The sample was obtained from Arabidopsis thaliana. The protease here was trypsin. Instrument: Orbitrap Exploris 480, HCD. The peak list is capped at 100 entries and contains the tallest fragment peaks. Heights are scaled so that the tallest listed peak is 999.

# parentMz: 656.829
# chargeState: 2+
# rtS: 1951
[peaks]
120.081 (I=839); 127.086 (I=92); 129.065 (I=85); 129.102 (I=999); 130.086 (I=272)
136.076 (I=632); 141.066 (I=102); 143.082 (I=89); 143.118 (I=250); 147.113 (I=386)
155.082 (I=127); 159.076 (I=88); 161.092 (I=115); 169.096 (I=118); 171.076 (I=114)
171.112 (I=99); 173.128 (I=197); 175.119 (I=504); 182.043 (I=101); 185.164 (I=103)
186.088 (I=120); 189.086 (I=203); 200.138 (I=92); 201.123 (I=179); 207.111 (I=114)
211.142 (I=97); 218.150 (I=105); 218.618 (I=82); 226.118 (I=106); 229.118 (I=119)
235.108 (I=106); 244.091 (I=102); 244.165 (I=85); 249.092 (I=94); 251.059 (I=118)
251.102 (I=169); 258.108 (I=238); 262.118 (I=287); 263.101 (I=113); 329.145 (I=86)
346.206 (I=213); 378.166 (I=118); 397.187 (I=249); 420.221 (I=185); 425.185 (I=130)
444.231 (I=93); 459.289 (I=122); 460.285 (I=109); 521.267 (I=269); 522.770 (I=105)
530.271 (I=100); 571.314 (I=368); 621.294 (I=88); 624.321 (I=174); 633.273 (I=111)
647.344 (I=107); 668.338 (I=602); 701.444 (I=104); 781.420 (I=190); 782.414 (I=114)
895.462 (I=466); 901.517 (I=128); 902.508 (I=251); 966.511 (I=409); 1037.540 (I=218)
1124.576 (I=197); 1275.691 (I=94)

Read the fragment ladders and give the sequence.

Taking the precursor at m/z 656.829 with its charge of 2+, we get a neutral mass of 1311.643 Da.

The y ions, taken from the C-terminus, build up from water plus a proton (19.018):
y1 175.119: +156.101 = R
y? 420.221: +245.102 = a gap (could be M + N, in either order)
y? 521.267: +101.046 = T
y? 668.338: +147.071 = F
y? 781.420: +113.082 = L/I
y? 895.462: +114.042 = N
y? 966.511: +71.049 = A
y? 1037.540: +71.029 = A
y? 1124.576: +87.036 = S
Step from the last y ion to MH+: 188.07 = a gap (could be G + M, or S + T, in either order)

Combined: {188.07}SAANLFT{245.102}R. These steps give only the mass of each gap. Any L could be I.

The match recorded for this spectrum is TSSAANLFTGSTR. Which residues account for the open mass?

TS weighs 188.080, for the gap of 188.07.
GST weighs 245.101, for the gap of 245.102.
Peptide mass: 1311.642 Da (calculated).

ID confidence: 0.99
Assignments:
Imm-F: 120.081
y6: 668.338
y1: 175.119
y8: 895.462
y9: 966.511
y5: 521.267
b3-H2O: 258.108
y10: 1037.540
b2: 189.086
y11: 1124.576
y7: 781.420
y4: 420.221
a2: 161.092
b2-H2O: 171.076
b4-H2O: 329.145